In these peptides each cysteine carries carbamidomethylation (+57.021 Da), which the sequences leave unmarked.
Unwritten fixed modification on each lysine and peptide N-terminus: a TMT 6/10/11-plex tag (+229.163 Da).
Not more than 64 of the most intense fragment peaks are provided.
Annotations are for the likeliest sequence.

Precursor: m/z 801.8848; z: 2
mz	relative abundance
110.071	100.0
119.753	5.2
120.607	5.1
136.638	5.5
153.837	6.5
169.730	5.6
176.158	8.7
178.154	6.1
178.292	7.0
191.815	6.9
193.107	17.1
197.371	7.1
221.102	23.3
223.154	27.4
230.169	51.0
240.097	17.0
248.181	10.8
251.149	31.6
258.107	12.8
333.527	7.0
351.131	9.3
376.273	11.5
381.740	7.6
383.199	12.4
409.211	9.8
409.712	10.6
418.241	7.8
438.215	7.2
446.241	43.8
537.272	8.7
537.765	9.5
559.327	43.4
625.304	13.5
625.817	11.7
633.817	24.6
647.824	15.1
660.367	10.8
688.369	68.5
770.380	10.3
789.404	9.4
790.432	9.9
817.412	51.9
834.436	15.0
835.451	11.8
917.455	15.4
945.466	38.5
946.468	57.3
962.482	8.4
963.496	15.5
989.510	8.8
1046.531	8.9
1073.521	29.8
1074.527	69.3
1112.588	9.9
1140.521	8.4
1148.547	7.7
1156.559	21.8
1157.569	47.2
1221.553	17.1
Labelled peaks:
| m/z | ion |
|---|---|
| 383.199 | y3 |
| 446.241 | b2 |
| 559.327 | b3 |
| 688.369 | b4 |
| 817.412 | b5 |
| 945.466 | b6 |
| 1073.521 | b7 |
| 1156.559 | b8-CH4SO |
| 418.241 | a2 |
| 660.367 | a4 |
| 110.071 | H immonium |
| 230.169 | intact tag |
Candidate: SELEEQQM[Oxidation]HLN
Confidence: very strong, 99%
Runners-up: none
Modifications: oxidation on M8; Chemical formula: C63[13C]4H108N17[15N]O25S; Precursor error: -0.5 ppm; Share of listed intensity explained: 41%; Backbone bonds with an ion: 7 of 10; Measured neutral mass: 1601.755 Da; Specificity: one end was not made by the enzyme; Residues the ladder does not order: S1-E2, H9-N11

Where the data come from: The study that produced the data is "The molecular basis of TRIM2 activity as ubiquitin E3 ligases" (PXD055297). Species in the dataset: Homo sapiens and Mus musculus. Protease: trypsin. Fragmentation technique: HCD.